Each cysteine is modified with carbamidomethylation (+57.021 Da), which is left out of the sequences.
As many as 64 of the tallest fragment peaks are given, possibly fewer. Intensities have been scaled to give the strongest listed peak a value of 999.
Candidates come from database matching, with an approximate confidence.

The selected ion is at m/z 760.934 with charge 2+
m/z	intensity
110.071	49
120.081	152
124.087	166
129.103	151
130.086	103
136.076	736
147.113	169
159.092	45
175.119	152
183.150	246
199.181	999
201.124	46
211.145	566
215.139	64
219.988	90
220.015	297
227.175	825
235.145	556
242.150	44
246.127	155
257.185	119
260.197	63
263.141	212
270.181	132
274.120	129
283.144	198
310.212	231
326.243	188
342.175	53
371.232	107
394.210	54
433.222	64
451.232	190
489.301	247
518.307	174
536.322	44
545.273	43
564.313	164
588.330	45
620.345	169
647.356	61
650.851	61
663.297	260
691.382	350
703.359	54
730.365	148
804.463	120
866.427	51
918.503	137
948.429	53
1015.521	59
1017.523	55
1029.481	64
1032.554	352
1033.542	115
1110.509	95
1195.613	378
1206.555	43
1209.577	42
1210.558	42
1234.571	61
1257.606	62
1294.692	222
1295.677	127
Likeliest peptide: LIVYNNLAMTQIK
Est. probability: 99%
Modifications: none
Elemental formula: C69H117N17O19S
Calculated mass: 1519.8432 Da
Matched intensity: 55%
Backbone bonds with an ion: 10 of 12
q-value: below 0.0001
From protein: peptidylprolyl isomerase (zda, Q7K3D4)
Residues: 253-265
Neutral mass: 1519.853 Da
Residues the ladder does not order: T10-Q11
Interpreted peaks:
a2 199.181
b2 227.175
imm(Y) 136.076
int VY-CO 235.145
y10 1195.613
b9 1032.554
y6 691.382
b4 489.301
y11 1294.692
int VY 263.141
b3 326.243
y5 620.345
y1 147.113
y1-H2O 129.103
y8 918.503
y7 804.463
y3-NH3 371.232
y1-NH3 130.086
y2 260.197
b9-NH3 1015.521
int NNL 342.175
int QI 242.150

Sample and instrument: Sample species: Drosophila melanogaster. The digestion used trypsin. Acquisition details: instrument Q Exactive HF, fragmentation HCD.